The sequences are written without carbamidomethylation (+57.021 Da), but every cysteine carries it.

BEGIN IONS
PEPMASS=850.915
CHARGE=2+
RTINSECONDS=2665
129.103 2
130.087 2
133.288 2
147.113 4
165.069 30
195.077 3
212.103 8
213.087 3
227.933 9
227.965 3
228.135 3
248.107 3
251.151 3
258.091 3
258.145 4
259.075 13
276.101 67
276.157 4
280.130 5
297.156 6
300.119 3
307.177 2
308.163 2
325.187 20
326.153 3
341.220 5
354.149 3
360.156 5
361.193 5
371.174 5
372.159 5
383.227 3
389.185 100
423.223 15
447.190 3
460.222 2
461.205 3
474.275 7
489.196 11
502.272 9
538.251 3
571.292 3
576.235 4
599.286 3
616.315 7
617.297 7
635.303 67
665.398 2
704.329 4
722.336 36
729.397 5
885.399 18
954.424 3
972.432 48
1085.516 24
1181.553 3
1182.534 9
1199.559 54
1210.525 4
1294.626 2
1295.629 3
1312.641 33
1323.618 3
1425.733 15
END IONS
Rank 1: M(ox)QLINLSYSPDFEK
Match confidence: 99%
PTMs: oxidation on M1; Formula: C76H117N17O25S; Share of listed intensity explained: 88%; Cleavages seen: 12 of 13; Taxon: Heterocephalus glaber; Stretches of unproven order: M1-Q2
Matched peaks: 129.103 (y1-H2O), 130.087 (y1-NH3), 147.113 (y1), 212.103 (b2-CH4SO), 213.087 (int. PD), 228.135 (int. IN), 248.107 (a2), 258.091 (b2-H2O), 258.145 (y2-H2O), 259.075 (b2-NH3), 276.101 (b2), 276.157 (y2), 300.119 (int. SPD), 325.187 (b3-CH4SO), 341.220 (int. LIN), 360.156 (int. PDF), 361.193 (a3), 371.174 (b3-H2O), 372.159 (b3-NH3), 389.185 (b3), 423.223 (y3), 447.190 (int. SPDF), 474.275 (a4), 489.196 (int. PDFE), 502.272 (b4), 538.251 (y4), 599.286 (b5-NH3), 616.315 (b5), 617.297 (y5-H2O), 635.303 (y5), 665.398 (b6-CH4SO), 704.329 (y6-H2O), 722.336 (y6), 729.397 (b6), 885.399 (y7), 954.424 (y8-H2O), 972.432 (y8), 1085.516 (y9), 1181.553 (y10-H2O), 1182.534 (y10-NH3), 1199.559 (y10), 1294.626 (y11-H2O), 1295.629 (y11-H2O isotope), 1312.641 (y11), 1425.733 (y12)

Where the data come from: Species listed for the study: Mus musculus and Heterocephalus glaber. Sample conditions: extract: in-gel tryptic digest. Cleaved with trypsin. For these measurements the instrument was Orbitrap Exploris 480 and fragmentation was done by HCD.